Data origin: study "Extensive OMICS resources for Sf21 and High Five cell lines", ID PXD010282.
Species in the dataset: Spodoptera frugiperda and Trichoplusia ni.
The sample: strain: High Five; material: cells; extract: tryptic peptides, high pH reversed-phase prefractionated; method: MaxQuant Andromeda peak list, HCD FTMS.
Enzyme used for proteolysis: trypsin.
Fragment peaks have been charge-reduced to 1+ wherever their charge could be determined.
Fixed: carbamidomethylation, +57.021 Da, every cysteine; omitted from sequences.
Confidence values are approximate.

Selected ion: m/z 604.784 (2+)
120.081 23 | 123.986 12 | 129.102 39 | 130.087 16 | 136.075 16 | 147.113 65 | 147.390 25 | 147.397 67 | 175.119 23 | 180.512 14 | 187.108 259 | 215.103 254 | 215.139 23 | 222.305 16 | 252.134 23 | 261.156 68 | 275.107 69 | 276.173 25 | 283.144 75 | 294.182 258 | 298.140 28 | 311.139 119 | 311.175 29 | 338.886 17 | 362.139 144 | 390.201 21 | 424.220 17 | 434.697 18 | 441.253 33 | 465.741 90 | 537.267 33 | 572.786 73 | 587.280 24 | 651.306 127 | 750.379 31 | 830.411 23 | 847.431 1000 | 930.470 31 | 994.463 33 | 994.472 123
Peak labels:
* 147.113 = y1+ +K
* 261.156 = y3+ +GG
* 390.201 = y4+ +E
* 537.267 = y5+ +F
* 651.306 = y6+ +N
* 750.379 = y7+ +V
* 847.431 = y8+ +P
* 424.220 = y8++
* 994.463 = y9+ +M(+15.99)
* 215.103 = b2+ +DV
* 362.139 = b3+ +M(+15.99)
* 129.102 = y1-H2O+
* 130.087 = y1-NH3+
* 830.411 = y8-NH3+
* 930.470 = y9-CH4SO+
* 298.140 = b3-CH4SO+
* 187.108 = a2+
* 572.786 = precursor-CH4SO++
* 587.280 = internal PVNFE
* 120.081 = imm F
Likeliest peptide: DVM(+15.99)PVNFEGGK
Conf.: 0.99
Modified residues: oxidation on M3
Theoretical neutral mass: 1207.5543 Da
Explained intensity: 68%
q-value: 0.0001
Observed mass: 1207.553 Da